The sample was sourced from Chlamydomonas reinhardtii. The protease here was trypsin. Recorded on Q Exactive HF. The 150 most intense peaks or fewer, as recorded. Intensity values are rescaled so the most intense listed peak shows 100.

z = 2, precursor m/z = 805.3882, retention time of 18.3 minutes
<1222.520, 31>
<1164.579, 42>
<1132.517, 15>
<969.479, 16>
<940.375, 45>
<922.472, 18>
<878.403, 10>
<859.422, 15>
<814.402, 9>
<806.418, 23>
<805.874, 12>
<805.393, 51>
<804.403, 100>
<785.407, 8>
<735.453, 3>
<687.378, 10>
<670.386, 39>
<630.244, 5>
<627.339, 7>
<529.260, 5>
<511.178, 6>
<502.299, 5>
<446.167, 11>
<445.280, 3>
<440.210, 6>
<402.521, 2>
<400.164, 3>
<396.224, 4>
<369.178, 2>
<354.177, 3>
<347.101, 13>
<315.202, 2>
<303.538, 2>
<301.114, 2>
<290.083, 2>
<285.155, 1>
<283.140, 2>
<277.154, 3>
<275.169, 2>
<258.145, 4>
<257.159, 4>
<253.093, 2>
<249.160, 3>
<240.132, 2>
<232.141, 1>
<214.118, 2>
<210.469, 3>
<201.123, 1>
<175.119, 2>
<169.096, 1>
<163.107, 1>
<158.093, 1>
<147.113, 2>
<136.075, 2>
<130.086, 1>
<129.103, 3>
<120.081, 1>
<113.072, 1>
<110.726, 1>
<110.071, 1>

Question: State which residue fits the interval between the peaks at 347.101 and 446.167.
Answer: A difference of 99.066 is observed; it matches valine (V), residue mass 99.068.

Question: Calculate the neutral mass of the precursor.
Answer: 1608.762 Da, where the mass equals 2 times (m/z − 1.00728).

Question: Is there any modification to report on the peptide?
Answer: Yes. To be listed: formylation on the N-terminus and carbamidomethylation on C2.

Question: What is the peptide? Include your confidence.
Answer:
  (fo)-TC(cam)GVIEHDPAGGIQK (confidence 0.90)

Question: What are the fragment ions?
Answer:
- imm. H, 110.071
- y1-H2O, 129.103
- y1-NH3, 130.086
- y1, 147.113
- internal PA, 169.096
- internal HD, 253.093
- y2-H2O, 257.159
- y2-NH3, 258.145
- y2, 275.169
- internal PAGG, 283.140
- b2, 290.083
- b3, 347.101
- internal PAGGI, 396.224
- y4, 445.280
- b4, 446.167
- y5, 502.299
- y7, 670.386
- y8, 785.407
- y9, 922.472
- b8, 940.375
- y11, 1164.579
- b12, 1222.520

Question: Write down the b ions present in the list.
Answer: b2, b3, b4, b8 and b12.